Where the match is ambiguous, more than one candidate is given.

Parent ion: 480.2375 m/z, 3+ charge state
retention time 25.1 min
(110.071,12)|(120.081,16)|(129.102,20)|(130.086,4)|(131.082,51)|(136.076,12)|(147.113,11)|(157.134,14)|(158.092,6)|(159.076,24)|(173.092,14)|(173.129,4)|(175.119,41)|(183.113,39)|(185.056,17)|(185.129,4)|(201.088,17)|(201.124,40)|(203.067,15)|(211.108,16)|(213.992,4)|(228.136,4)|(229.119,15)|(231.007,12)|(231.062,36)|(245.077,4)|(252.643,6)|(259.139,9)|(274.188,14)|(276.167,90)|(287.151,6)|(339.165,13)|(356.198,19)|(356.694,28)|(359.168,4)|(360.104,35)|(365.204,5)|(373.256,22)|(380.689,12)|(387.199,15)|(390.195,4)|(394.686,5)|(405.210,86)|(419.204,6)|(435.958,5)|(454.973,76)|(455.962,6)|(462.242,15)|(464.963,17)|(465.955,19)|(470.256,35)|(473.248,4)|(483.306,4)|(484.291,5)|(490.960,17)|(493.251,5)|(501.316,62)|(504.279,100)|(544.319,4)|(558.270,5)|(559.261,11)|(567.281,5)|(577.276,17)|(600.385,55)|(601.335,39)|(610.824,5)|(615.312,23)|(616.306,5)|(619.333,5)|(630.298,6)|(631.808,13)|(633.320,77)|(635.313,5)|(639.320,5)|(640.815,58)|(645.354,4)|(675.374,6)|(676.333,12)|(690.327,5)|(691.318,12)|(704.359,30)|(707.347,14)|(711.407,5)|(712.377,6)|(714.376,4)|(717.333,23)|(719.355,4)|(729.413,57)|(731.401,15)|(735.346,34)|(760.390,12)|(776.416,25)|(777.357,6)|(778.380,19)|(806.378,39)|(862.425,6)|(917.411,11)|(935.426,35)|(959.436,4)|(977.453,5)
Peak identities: y(1) +R = 175.12, y(2) +T = 276.17, y(3) +E = 405.21, y(4) +V = 504.28, y(4)++ = 252.64, y(5) +E = 633.32, y(6) +A = 704.36, y(8) +GT = 862.43, y(9) +D = 977.45, y(10)++ +R = 567.28, y(11)++ +F = 640.82, y(12)++ +A = 676.33, b(2) +SA = 159.08, b(4) +FR = 462.24, b(5) +D = 577.28, b(7) +GT = 735.35, b(8) +A = 806.38, b(9) +E = 935.43, y(1)-NH3 = 158.09, y(2)-NH3 = 259.14, y(3)-H2O = 387.20, y(5)-H2O = 615.31, y(9)-H2O = 959.44, y(10)-H2O++ = 558.27, y(11)-H2O++ = 631.81, b(5)-H2O = 559.26, b(7)-H2O = 717.33, b(7)-H2O++ = 359.17, b(8)-H2O++ = 394.69, b(9)-H2O = 917.41, a(2) = 131.08, a(7) = 707.35, a(8) = 778.38, internal TA = 173.09, internal AE = 201.09, internal EV-CO = 201.12, internal EV-H2O = 211.11, internal EV = 229.12, internal FRD = 419.20, F immonium = 120.08
Call: SAFRDGTAEVETR
Confidence: 0.99
Alternative assignments: nothing close
Calculated monoisotopic mass: 1437.6848 Da
Matched intensity: 52%
Cleavages seen: 11 of 12
From protein: Transcription factor IIIB 50 kDa subunit (BRF2, Q9HAW0)
Organism: Homo sapiens

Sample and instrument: The sample is from Homo sapiens. The peptides come from proteins digested with trypsin. The data were collected using HCD fragmentation.